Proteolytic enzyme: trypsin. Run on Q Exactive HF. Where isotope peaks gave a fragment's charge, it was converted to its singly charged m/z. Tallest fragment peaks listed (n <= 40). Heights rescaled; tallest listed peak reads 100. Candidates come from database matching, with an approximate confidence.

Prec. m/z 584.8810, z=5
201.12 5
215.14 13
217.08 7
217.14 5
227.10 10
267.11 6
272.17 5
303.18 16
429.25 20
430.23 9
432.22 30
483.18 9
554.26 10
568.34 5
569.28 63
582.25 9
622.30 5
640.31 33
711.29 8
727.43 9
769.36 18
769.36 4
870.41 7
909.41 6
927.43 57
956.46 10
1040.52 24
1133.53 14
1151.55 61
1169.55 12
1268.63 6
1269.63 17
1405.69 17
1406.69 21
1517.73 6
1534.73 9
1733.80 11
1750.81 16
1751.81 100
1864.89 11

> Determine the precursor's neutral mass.
The m/z less the proton mass (1.00728), all multiplied by 5, is 2919.369 Da.

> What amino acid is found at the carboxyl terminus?
Arginine (R)

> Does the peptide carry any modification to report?
Yes; oxidation on M8.

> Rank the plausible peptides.
AKEQNPEM[Oxidation]IISEEHVELGTEAHEAGR, probability 99%

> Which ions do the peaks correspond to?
{"303.18": "y3", "432.22": "y4", "569.28": "y5", "640.31": "y6", "769.36": "y7", "870.41": "y8", "927.43": "y9", "1040.52": "y10", "1169.55": "y11", "1268.63": "y12", "1405.69": "y13", "1534.73": "y14", "1750.81": "y16", "1751.81": "b15", "622.30": "y6-H2O", "909.41": "y9-H2O", "1151.55": "y11-H2O", "554.26": "b5-NH3", "1733.80": "b15-H2O", "201.12": "internal IS", "217.08": "internal SE", "227.10": "internal PE", "267.11": "internal EH", "483.18": "internal SEEH", "1406.69": "y13 13C"}

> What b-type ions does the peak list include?
b15.

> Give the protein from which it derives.
PRC-barrel domain protein (SRIMR7_11620, A0ABY3YY85), residues 171 to 196.

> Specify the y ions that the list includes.
y3, y4, y5, y6, y7, y8, y9, y10, y11, y12, y13, y14 and y16.